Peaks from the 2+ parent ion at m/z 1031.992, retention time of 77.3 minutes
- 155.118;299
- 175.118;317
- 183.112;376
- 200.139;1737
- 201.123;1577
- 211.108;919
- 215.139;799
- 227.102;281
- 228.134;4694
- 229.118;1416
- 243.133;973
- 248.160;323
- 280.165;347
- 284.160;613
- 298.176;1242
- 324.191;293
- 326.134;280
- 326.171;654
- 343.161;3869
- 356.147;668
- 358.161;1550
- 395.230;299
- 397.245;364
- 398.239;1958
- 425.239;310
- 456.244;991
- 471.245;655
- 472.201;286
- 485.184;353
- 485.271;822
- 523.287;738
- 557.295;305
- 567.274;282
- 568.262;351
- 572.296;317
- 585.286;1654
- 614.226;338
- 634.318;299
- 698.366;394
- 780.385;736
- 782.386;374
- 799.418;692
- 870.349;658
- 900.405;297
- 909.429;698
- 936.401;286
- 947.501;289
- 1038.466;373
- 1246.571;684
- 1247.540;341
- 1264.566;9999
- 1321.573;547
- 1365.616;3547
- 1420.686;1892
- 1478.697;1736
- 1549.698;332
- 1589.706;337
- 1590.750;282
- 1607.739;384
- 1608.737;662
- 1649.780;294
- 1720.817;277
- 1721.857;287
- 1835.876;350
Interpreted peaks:
248.16: y2 +TK
395.23: y3 +F
523.29: y4 +Q
780.39: y6 +EQ
909.43: y7 +E
1038.47: y8 +E
1264.57: y10 +PE
1365.62: y11 +T
1478.70: y12 +L
1607.74: y13 +E
1720.82: y14 +L
228.13: b2 +NL
343.16: b3 +D
456.24: b4 +L
585.29: b5 +E
698.37: b6 +L
799.42: b7 +T
634.32: y5-NH3
1247.54: y10-NH3
211.11: b2-NH3
326.13: b3-NH3
567.27: b5-H2O
568.26: b5-NH3
782.39: b7-NH3
200.14: a2
557.30: a5
201.12: internal LD-CO
215.14: internal LT
227.10: internal PE
229.12: internal LD
243.13: internal LE
356.15: internal PEE
358.16: internal DLE
471.25: internal LDLE
485.18: internal PEEE
614.23: internal PEEEE
1608.74: y13 isotope
Possible peptides:
- NLDLELTPEEEEQQFTK (confident, 99%)
Modified residues: none
Molecular formula: C89H139N21O35
Monoisotopic mass: 2061.9742 Da
Intensity explained: 76%
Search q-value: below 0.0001
Protein: Calmodulin (PANT1444_LOCUS21147, A0A7S0I5E3)
Residues: 949-965
Species: Phaeocystis antarctica
Observed mass: 2061.969 Da
Residues whose order the peaks leave open: N1-L2, P8-E9, E12-Q13, T16-K17

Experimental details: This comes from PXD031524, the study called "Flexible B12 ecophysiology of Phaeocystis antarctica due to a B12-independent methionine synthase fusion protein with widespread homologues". The origin of the sample is Phaeocystis antarctica. Digested with trypsin. MS instrument: Q Exactive.